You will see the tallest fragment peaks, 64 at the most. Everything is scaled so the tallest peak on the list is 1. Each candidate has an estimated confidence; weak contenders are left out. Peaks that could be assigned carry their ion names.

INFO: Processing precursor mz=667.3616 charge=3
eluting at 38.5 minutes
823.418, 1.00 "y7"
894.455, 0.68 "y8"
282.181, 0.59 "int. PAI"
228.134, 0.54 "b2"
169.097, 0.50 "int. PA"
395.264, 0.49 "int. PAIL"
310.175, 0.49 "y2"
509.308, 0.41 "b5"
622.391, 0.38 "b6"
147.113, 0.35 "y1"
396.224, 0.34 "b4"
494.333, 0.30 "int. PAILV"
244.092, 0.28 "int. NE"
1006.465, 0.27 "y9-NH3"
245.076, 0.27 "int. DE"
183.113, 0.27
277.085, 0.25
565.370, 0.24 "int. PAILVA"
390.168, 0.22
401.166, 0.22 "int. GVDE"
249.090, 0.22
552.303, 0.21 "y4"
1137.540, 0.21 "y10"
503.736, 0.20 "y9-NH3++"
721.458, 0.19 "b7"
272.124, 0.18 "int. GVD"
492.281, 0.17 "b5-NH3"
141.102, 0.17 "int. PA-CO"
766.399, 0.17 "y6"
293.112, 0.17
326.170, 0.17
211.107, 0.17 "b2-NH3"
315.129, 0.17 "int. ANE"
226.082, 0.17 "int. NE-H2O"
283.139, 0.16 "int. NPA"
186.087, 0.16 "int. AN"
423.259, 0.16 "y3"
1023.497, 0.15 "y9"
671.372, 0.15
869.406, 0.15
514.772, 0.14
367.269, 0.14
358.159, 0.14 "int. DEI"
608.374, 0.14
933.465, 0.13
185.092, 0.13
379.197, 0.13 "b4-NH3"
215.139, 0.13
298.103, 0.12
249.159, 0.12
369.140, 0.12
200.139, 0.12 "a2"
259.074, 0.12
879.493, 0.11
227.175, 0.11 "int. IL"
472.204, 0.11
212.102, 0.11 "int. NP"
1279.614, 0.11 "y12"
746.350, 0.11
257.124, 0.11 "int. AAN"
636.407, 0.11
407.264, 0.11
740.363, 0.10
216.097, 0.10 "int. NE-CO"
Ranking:
1. INPAILVAANEAGVDEIYK (prob. 99%)
Modified residues: none | Chemical formula: C90H146N22O29 | Precursor error: +0.2 ppm | Intensity explained: 76% | Bonds covered: 14 of 18 | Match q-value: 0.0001 | Protein's organism: Acetivibrio thermocellus | Precursor neutral mass: 1999.063 Da

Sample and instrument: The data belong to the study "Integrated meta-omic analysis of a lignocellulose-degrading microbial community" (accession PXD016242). Proteins were cut into peptides with trypsin. Spectra were recorded on Q Exactive using HCD fragmentation.